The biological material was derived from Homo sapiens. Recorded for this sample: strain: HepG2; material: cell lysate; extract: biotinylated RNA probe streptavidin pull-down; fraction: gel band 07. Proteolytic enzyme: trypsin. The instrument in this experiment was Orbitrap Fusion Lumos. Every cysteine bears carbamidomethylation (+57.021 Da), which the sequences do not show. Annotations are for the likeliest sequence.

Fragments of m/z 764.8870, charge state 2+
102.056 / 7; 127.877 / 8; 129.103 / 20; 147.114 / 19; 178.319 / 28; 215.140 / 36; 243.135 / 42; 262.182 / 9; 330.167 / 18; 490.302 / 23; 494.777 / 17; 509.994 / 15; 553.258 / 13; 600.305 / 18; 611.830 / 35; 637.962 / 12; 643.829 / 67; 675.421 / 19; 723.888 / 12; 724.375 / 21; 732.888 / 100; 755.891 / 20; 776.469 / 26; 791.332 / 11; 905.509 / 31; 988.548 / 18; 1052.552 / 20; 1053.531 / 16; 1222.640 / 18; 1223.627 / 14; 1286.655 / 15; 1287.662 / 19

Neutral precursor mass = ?
1527.759 Da, from (m/z − 1.00728) × 2.

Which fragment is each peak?
y1 +K at 147.114 | y5 at 490.302 | y7 +GK at 675.421 | y8 +T at 776.469 | y9 +E at 905.509 | y10 +M(+15.99) at 1052.552 | y11 2+ +F at 600.305 | y12 +S at 1286.655 | y12 2+ at 643.829 | b2 +LE at 243.135 | b3 +S at 330.167 | y1-H2O at 129.103 | y10-CH4SO at 988.548 | y12-CH4SO 2+ at 611.830 | a2 at 215.140 | p-H2O 2+ at 755.891 | Imm-E at 102.056 | y12 isotope at 1287.662

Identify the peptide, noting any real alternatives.
LESFM(+15.99)ETGKGASKK (confident)

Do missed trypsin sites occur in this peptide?
No cut occurred after K9 and K13, so the count is 2.

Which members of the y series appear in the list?
y1, y5, y7, y8, y9, y10, y11 and y12.

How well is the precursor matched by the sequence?
m/z (calc) = 764.8874; error = -0.6 ppm.